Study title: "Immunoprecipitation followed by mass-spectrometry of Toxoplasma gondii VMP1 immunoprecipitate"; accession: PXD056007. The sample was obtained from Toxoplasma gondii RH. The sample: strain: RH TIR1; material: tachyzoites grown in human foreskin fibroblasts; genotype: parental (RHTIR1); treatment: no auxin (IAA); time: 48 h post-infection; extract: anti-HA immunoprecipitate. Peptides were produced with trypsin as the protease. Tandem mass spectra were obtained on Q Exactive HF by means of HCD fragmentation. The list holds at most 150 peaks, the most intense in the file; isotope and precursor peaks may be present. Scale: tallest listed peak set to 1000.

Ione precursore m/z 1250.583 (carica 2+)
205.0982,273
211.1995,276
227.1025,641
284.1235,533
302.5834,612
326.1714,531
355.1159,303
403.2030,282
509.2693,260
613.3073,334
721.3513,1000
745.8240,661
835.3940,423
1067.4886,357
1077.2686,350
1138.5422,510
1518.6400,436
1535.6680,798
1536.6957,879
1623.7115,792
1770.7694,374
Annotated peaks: [(509.2693, "y4"), (721.3513, "y6 +PD"), (835.3940, "y7 +N"), (1067.4886, "y9 +TM"), (1138.5422, "y10 +A"), (1536.6957, "y13 +PN(+0.98)W"), (1623.7115, "y14 +S"), (1770.7694, "y15 +F"), (1518.6400, "y13-H2O"), (613.3073, "b6-H2O"), (205.0982, "FG internal"), (227.1025, "PE internal"), (284.1235, "GPE internal"), (326.1714, "PEV internal")]
Suggested sequence: SIFGPEVFSPN(+0.98)WATMNPDAYQK [highly likely, 85%]; something else [less likely, 15%]
Chemical formula: C115H162N26O35S
Share of listed intensity explained: 69%
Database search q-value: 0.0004